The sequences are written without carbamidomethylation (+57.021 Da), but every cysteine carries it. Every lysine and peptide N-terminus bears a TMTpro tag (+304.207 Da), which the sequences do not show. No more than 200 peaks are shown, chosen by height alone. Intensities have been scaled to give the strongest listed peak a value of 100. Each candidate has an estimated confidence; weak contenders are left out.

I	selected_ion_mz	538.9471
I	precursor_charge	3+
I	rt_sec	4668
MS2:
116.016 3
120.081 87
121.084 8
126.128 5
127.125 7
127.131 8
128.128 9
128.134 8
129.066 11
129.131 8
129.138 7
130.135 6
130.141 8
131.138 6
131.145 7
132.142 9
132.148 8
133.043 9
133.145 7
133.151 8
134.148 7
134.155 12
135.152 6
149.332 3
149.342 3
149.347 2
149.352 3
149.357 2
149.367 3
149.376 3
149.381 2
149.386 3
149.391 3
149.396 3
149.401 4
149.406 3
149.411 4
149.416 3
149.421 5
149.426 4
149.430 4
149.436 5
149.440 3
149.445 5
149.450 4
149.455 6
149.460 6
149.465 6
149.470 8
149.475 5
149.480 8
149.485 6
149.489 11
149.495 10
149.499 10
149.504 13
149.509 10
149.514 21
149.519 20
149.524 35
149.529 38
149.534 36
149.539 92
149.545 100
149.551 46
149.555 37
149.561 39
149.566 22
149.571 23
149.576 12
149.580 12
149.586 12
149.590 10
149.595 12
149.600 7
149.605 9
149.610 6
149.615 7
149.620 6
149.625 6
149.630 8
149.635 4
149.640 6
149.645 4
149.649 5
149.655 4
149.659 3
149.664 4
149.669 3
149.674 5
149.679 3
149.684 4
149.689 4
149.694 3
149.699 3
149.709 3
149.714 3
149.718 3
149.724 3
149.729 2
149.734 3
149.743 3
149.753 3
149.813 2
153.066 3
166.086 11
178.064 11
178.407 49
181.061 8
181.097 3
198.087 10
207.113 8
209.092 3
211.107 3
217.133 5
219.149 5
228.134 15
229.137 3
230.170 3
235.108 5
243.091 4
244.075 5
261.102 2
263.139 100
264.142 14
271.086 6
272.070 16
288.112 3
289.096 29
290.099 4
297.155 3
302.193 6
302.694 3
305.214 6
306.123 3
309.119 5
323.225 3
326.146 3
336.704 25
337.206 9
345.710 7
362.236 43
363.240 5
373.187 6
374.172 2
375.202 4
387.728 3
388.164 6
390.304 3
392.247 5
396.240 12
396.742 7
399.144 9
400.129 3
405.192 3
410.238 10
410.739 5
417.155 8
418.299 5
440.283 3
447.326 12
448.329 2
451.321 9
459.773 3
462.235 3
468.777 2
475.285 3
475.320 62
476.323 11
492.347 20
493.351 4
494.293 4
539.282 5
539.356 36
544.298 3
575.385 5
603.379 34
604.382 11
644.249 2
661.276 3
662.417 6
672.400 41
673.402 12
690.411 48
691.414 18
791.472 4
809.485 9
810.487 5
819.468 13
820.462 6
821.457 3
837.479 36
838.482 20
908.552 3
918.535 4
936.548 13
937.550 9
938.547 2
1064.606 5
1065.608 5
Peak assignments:
120.08: imm(F)
121.08: imm(F) M+1
126.13: tag reporter
127.13: tag reporter
127.13: tag reporter
128.13: tag reporter
128.13: tag reporter
129.13: tag reporter
129.14: tag reporter
130.14: tag reporter
130.14: tag reporter
131.14: tag reporter
131.15: tag reporter
132.14: tag reporter
132.15: tag reporter
133.04: imm(C(cam))
133.15: tag reporter
133.15: tag reporter
134.15: tag reporter
134.16: tag reporter
135.15: tag reporter
166.09: y1
263.14: y2
264.14: y2 M+1
305.21: whole tag
362.24: b1
363.24: b1 M+1
373.19: y3-18
374.17: y3-17
375.20: internal FVQ
388.16: internal VQC
417.16: internal QCQ
447.33: a2
448.33: a2 M+1
462.24: internal QSFV
475.32: b2
476.32: b2 M+1
575.39: a3
603.38: b3
604.38: b3 M+1
662.42: a4
672.40: b4-18
673.40: b4-18 M+1
690.41: b4
691.41: b4 M+1
809.49: a5
810.49: a5 M+1
819.47: b5-18
837.48: b5
838.48: b5 M+1
908.55: a6
918.54: b6-18
936.55: b6
937.55: b6 M+1
938.55: b6 M+2
1064.61: b7
1065.61: b7 M+1
Suggested sequence: GLQSFVQCQPF (very strong)
PTMs: only the fixed ones; Elemental formula: C67[13C]7H112N16[15N]2O20S; Monoisotopic mass: 1613.8197 Da; Cleavages seen: 9 of 10; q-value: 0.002; Cleavage: one end was not made by the enzyme; Order taken from the database: C8-Q9

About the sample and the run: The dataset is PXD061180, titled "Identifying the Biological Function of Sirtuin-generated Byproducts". The biological material was derived from Homo sapiens. The sample: strain: HCT116; material: cell lysate; extract: soluble fraction after 48-58 °C heat gradient; multiplexed treatments: water control, O-acetyl-ADP-ribose, ADP-ribose, nicotinamide, NAD, AMP (1 mM each). Enzyme: trypsin. MS/MS on Orbitrap Fusion Lumos, fragmentation by HCD.